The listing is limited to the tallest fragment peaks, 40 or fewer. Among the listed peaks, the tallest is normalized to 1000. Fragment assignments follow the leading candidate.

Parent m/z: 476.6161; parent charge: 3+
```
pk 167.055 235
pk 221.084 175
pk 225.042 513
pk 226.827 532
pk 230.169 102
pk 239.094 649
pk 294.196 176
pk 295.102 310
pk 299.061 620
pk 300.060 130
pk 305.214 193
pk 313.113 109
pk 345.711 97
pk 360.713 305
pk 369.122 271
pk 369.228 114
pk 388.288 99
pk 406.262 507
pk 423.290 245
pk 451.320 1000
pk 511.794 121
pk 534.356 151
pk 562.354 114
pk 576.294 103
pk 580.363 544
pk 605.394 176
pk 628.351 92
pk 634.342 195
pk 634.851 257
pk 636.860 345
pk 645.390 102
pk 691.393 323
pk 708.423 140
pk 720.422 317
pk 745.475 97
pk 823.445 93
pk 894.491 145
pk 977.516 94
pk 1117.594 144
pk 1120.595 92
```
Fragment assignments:
451.320 → y1
580.363 → y2
708.423 → y3
823.445 → y4
894.491 → y5
534.356 → b2
605.394 → b3
720.422 → b4
360.713 → b4++
977.516 → b6
562.354 → y2-H2O
691.393 → y3-NH3
345.711 → y3-H2O++
294.196 → b3-H2O++
305.214 → cleaved tag
Likeliest peptide: TK(tmtpro)ADQEK(tmtpro) [high, 99%]
Mods: a TMTpro tag on K2 and a TMTpro tag on K7; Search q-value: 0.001

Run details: The enzyme used for digestion was trypsin. The instrument in this experiment was Orbitrap Fusion Lumos.